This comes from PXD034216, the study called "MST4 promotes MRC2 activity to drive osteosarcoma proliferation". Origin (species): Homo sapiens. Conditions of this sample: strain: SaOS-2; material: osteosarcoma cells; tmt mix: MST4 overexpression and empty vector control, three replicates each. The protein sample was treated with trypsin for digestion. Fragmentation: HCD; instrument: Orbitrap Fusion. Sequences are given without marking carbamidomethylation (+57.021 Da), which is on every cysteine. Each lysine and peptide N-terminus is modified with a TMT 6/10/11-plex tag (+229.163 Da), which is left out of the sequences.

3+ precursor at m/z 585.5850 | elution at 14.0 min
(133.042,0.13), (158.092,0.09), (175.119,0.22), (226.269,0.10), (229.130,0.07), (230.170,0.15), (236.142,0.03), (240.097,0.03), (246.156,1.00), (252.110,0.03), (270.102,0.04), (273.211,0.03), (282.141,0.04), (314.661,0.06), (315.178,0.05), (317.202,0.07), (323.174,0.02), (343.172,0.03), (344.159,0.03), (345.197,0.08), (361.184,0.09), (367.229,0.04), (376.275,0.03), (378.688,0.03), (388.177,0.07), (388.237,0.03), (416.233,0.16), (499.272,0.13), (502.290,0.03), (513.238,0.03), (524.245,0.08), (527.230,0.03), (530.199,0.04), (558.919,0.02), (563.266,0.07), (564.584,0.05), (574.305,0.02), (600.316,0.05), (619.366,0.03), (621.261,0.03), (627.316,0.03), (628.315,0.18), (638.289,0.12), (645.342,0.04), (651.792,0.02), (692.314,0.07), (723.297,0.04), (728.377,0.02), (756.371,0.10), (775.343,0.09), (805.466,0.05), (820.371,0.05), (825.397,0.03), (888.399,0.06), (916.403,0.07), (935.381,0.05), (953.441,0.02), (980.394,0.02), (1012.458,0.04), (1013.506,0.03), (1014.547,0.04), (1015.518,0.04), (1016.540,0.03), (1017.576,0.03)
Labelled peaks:
| m/z | ion |
|---|---|
| 175.119 | y1 |
| 246.156 | y2 |
| 361.184 | y3 |
| 524.245 | y4 |
| 638.289 | y5 |
| 775.343 | y6 |
| 388.177 | y6 2+ |
| 935.381 | y7 |
| 345.197 | b1 |
| 416.233 | b2 |
| 563.266 | b3 |
| 692.314 | b4 |
| 820.371 | b5 |
| 980.394 | b6 |
| 158.092 | y1-NH3 |
| 229.130 | y2-NH3 |
| 343.172 | y3-H2O |
| 344.159 | y3-NH3 |
| 621.261 | y5-NH3 |
| 499.272 | b3-CH4SO |
| 628.315 | b4-CH4SO |
| 756.371 | b5-CH4SO |
| 916.403 | b6-CH4SO |
| 317.202 | a1 |
| 388.237 | a2 |
| 252.110 | internal HN |
| 530.199 | internal HNYN(deam) |
| 133.042 | imm C(cam) |
| 230.170 | intact tag |
Leading candidate: DAM(ox)EQCHNYN(deam)AR, 99%
Intensity explained: 72% | Cleavages seen: 11 of 11 | Neutral mass: 1753.733 Da | Order not shown by the fragments: none